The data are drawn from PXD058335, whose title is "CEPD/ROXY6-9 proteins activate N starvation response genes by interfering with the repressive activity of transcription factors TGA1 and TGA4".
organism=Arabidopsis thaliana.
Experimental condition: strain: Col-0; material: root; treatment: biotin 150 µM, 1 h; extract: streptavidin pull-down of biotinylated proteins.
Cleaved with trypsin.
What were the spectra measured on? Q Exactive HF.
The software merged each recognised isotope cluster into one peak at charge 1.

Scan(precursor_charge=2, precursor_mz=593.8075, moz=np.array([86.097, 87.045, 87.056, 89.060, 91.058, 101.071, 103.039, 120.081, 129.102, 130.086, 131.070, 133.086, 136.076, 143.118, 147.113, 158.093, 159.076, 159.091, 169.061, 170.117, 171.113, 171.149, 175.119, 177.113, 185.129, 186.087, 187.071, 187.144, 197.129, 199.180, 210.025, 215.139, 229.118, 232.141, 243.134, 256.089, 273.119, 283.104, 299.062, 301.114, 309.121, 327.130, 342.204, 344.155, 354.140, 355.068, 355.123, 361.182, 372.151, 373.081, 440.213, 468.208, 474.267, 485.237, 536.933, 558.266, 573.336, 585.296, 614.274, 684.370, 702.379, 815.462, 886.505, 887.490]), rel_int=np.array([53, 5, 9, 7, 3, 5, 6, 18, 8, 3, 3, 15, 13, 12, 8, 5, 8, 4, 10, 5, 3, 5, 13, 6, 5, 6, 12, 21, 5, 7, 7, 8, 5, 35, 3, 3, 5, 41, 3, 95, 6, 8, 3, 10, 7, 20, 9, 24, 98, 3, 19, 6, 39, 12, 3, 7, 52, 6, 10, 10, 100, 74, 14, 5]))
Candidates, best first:
  [Formyl]-GTNALEVLEGR [leaning, 75%]
  GT[Formyl]NALEVLEGR [doubtful, 10%]
Same sequence; the site is what is uncertain.
Observed mass: 1185.600 Da
Identified fragments (best match):
- 175.12: y1+
- 232.14: y2+
- 361.18: y3+
- 474.27: y4+
- 573.34: y5+
- 702.38: y6+
- 815.46: y7+
- 886.51: y8+
- 187.07: b2+
- 301.11: b3+
- 372.15: b4+
- 485.24: b5+
- 614.27: b6+
- 158.09: y1-NH3+
- 344.16: y3-NH3+
- 684.37: y6-H2O+
- 169.06: b2-H2O+
- 283.10: b3-H2O+
- 354.14: b4-H2O+
- 355.12: b4-NH3+
- 468.21: b5-NH3+
- 159.08: a2+
- 273.12: a3+
- 585.30: parent-NH3++
- 185.13: internal AL
- 186.09: internal NA
- 215.14: internal LE-CO
- 229.12: internal EV
- 243.13: internal LE
- 342.20: internal LEV
- 86.10: L/I immonium
- 87.06: N immonium